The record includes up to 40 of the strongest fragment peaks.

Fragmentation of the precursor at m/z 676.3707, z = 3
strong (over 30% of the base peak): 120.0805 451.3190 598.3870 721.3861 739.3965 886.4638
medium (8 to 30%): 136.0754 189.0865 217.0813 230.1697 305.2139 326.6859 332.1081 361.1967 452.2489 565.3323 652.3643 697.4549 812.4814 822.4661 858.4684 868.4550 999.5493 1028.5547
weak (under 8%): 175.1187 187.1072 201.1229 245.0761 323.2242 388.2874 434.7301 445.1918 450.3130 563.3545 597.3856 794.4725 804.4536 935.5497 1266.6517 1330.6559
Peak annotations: y1 +K(+304.21) (451.3190), y2 +F (598.3870), y3 +V (697.4549), y4 +D (812.4814), y6 +SE (1028.5547), b1 +(+304.21)-M(+15.99) (452.2489), b2 +L (565.3323), b3 +S (652.3643), b4 +S (739.3965), b5 +F (886.4638), b6 +L (999.5493), b9 +SED (1330.6559), y4-18 (794.4725), b4-18 (721.3861), b5-64 (822.4661), b5-18 (868.4550), b6-64 (935.5497), b9-64 (1266.6517), a5 (858.4684), internal SE-28 (189.0865), internal LS (201.1229), internal SE (217.0813), internal ED (245.0761), internal SED (332.1081), internal LSED (445.1918), imm(F) (120.0805), tag ion (305.2139)
Top hit: (+304.21)-M(+15.99)LSSFLSEDVFK(+304.21) (99%)
Formula: C80[13C]14H149N15[15N]4O27S; Monoisotopic mass: 2026.0942 Da; Precursor mass error: -1.9 ppm; Explained intensity: 86%; Bond coverage: 10 of 11; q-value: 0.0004; Species: Homo sapiens; Observed mass: 2026.090 Da

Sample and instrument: The sample under study is from Homo sapiens. Protein cleavage by trypsin. How were the spectra acquired? On Orbitrap Exploris 480, using HCD.